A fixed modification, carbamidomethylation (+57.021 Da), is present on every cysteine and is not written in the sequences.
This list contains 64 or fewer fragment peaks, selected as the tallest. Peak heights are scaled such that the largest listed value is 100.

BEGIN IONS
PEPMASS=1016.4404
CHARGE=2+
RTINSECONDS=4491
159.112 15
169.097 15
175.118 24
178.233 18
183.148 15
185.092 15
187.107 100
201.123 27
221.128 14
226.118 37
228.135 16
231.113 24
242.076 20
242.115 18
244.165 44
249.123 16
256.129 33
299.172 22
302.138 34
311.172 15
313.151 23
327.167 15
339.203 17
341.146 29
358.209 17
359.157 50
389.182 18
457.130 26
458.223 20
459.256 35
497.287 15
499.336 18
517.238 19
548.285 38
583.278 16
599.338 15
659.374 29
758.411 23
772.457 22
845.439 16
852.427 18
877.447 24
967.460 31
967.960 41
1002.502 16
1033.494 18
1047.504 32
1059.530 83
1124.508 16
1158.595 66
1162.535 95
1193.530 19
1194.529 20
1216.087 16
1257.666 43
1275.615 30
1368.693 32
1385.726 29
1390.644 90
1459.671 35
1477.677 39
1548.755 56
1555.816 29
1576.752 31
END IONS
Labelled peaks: 175.12 y1 +R, 659.37 y5, 1033.49 y8 +DMQ, 1193.53 y9 +C, 967.46 precursor-H3PO4^2+, 967.96 precursor-H3PO4^2+ isotope, 1194.53 y9 isotope
Sequence: S(+79.97)LDSLDKCDMQILEER (70%); or SLDS(+79.97)LDKCDMQILEER (20%)
Source protein: Protein furry homolog (Fry, E9Q8I9) | Location: 2495-2510 | Precursor neutral mass: 2030.866 Da

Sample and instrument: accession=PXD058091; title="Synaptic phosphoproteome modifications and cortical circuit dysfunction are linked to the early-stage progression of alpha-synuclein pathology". The material is from Mus musculus. Enzyme: trypsin. Which instrument and fragmentation? Orbitrap Fusion Lumos and HCD.